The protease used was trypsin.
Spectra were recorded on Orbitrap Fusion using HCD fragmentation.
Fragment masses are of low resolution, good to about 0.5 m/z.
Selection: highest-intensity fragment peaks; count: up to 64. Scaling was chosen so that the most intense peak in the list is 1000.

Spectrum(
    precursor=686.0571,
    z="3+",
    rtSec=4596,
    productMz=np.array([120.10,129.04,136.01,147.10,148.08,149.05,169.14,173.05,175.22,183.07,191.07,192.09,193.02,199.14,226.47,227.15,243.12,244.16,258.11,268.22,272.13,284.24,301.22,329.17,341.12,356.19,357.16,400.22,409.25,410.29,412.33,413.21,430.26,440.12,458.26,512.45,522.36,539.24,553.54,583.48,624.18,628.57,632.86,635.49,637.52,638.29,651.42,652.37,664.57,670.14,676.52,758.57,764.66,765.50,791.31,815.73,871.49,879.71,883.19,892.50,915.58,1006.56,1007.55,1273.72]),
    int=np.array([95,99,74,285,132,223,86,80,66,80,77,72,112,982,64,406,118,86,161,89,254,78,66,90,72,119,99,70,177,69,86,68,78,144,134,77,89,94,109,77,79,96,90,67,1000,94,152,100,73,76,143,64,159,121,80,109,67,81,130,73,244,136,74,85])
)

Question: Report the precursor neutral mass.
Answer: Evaluating 3 × (m/z − 1.00728) gives 2055.149 Da.

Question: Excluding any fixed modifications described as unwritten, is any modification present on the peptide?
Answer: Modifications to report: none.

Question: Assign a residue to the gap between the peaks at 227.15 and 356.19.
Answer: The residue mass of glutamate (E) is 129.04, which matches the gap of 129.04.

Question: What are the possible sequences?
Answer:
#1 IIEATGVVPAVNQIELHPR: secure

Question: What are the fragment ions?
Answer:
  175.22 y1
  199.14 a2
  227.15 b2
  272.13 y2
  356.19 b3
  409.25 y3
  410.29 y3 13C
  458.26 y12^3
  522.36 y4
  553.54 y9^2
  628.57 y11-H2O^2
  637.52 y11^2
  651.42 y5
  815.73 y15^2 or b16-H2O^2
  892.50 y7
  915.58 y17^2
  1006.56 y8
  1007.55 y8 13C
  1273.72 y11